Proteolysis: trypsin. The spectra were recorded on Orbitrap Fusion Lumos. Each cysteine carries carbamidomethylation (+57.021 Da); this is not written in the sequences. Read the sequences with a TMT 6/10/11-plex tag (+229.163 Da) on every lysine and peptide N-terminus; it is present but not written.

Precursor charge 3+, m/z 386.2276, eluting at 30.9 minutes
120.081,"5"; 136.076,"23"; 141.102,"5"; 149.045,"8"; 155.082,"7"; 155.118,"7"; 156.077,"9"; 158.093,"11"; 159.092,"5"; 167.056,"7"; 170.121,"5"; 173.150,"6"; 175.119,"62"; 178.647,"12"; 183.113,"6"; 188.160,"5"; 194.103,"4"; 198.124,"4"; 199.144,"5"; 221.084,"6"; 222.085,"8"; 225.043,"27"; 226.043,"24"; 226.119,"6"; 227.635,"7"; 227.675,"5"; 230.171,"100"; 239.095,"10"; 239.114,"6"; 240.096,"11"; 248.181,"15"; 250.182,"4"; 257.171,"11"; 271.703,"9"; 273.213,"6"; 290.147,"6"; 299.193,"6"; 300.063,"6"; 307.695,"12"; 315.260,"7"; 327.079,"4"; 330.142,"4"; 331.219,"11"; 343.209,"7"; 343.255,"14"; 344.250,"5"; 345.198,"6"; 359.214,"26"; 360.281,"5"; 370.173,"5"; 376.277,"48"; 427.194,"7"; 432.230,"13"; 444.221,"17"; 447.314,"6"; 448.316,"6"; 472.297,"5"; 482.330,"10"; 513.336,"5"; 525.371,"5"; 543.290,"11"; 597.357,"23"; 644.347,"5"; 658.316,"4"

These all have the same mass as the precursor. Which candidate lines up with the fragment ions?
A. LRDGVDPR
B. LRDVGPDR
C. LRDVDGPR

Choice B, LRDVGPDR. Matched ions (b and y): 7 for A, 9 for B and 7 for C.

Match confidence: 0.99
Peak assignments: 158.093: y1-17; 175.119: y1; 194.103: y3^2; 230.171: intact tag; 250.182: b2^2; 290.147: y2; 307.695: b3^2; 315.260: a1; 343.255: b1; 370.173: y3-17; 427.194: y4-17; 444.221: y4; 482.330: b2-17; 543.290: y5; 597.357: b3-17; 658.316: y6